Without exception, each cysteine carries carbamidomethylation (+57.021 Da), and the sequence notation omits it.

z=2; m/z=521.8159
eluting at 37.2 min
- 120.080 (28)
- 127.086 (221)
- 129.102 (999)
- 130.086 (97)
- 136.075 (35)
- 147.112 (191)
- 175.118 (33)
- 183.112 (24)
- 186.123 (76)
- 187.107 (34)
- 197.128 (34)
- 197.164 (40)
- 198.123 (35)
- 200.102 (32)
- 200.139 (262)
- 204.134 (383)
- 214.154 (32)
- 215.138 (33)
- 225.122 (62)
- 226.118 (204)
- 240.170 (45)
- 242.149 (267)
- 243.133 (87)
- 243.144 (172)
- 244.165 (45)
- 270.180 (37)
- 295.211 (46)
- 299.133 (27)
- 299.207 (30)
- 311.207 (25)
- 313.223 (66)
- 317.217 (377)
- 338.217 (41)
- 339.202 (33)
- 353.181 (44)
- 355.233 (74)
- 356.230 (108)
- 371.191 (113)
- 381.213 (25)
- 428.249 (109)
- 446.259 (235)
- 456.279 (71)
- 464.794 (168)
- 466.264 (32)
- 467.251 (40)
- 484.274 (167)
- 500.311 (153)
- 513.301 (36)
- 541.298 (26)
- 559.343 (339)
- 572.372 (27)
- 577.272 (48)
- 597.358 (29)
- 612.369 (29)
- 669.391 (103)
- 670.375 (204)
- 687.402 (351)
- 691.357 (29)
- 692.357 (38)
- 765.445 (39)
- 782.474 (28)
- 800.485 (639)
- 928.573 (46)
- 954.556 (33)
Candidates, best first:
* [Carbamyl]-AKLQIELGK: confident, 99%
Modified residues: carbamylation on the N-terminus; Elemental formula: C46H83N13O14; Backbone bonds with an ion: 8 of 8; Protein match: Lamin-B1 (LMNB1, P20700); Location: 101-109; Taxon: Homo sapiens; Residues whose order the peaks leave open: none
Peak annotations:
y1-18	129.102
y7	800.485
y2	204.134
y3	317.217
y6	687.402
y5	559.343
internal LQ	242.149
y4	446.259
b2-17	226.118
y6-17	670.375
y1	147.112
b2	243.144
y8(2+)	464.794
internal LQIE	484.274
internal QIE	371.191
y4-18	428.249
b3	356.230
y6-18	669.391
y1-17	130.086
internal IE	243.133
y2-18	186.123
internal LQI	355.233
y8-17(2+)	456.279
internal IE-18	225.122
y8	928.573
internal QIE-18	353.181
b3-18	338.217
p-17(2+)	513.301
y2-17	187.107
b3-17	339.202
internal IE-28	215.138
internal LQ-28	214.154
y3-18	299.207
y7-18	782.474

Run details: This sample is of Homo sapiens origin. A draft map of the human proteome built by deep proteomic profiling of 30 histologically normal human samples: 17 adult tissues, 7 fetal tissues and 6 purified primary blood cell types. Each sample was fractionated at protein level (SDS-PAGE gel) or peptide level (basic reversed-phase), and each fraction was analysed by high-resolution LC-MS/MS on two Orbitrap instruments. Sample conditions: clinical group: histologically normal; time: fetal; material: testis; extract: basic reversed-phase peptide fractionation; method: basic reversed-phase fractionation, LTQ Orbitrap Elite; fraction: 04. The proteins were cleaved with trypsin. Dissociation method: HCD.